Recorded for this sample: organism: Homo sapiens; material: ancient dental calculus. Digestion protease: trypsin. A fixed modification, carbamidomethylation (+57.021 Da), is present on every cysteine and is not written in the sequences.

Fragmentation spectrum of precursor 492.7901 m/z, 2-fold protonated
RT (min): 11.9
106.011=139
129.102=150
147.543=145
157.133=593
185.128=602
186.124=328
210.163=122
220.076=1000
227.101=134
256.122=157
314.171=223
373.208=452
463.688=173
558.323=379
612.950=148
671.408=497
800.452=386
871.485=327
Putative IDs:
- IAELGKPEK (confidence 99%)
PTMs: none; Error: +0.5 ppm; Bond coverage: 5 of 8
Fragment ions: [(129.102, "y1-18"), (157.133, "a2"), (185.128, "b2"), (186.124, "int(GK)"), (227.101, "int(PE)"), (314.171, "b3"), (373.208, "y3"), (558.323, "y5"), (671.408, "y6"), (800.452, "y7"), (871.485, "y8")]